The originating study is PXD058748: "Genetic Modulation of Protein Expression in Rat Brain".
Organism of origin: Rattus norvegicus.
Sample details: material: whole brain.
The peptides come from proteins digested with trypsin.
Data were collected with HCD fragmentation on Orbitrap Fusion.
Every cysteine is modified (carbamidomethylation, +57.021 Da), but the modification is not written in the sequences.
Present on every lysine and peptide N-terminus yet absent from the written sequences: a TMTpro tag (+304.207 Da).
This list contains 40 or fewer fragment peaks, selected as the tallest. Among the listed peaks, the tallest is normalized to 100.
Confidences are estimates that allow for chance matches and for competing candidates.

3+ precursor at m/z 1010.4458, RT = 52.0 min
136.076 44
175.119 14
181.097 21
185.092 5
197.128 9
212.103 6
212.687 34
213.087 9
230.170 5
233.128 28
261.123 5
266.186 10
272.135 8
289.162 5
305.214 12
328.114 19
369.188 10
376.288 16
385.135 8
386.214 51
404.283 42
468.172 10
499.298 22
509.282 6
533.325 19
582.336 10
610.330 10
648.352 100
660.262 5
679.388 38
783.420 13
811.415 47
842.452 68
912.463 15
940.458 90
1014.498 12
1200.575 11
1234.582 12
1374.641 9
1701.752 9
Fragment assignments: 175.119 = y1+; 289.162 = y2+; 386.214 = y3+; 499.298 = y4+; 404.283 = b1+; 533.325 = b2+; 648.352 = b3+; 811.415 = b4+; 940.458 = b5+; 1200.575 = b7+; 272.135 = y2-NH3+; 369.188 = y3-NH3+; 582.336 = y5-CH4SO+; 679.388 = y6-CH4SO+; 842.452 = y7-CH4SO+; 1014.498 = y9-CH4SO+; 1234.582 = y11-CH4SO+; 376.288 = a1+; 783.420 = a4+; 912.463 = a5+; 185.092 = internal-PD-CO; 212.103 = internal-PN; 213.087 = internal-PD; 233.128 = internal-PY-CO; 261.123 = internal-PY; 328.114 = internal-PDD; 385.135 = internal-PDDG; 136.076 = Imm-Y; 305.214 = cleaved tag
Possible identities:
1. VEDYEPYPDDGM[Oxidation]GYGDYPM[Oxidation]LPNR 90%
Modifications: oxidation on M12 and oxidation on M19 | Monoisotopic mass: 3028.3067 Da | Mass error: +2.9 ppm | Source protein: NADH dehydrogenase [ubiquinone] 1 beta subcomplex subunit 8, mitochondrial (Ndufb8, B2RYS8) | Precursor neutral mass: 3028.316 Da | Residues whose order the peaks leave open: P6-Y7, P8-M19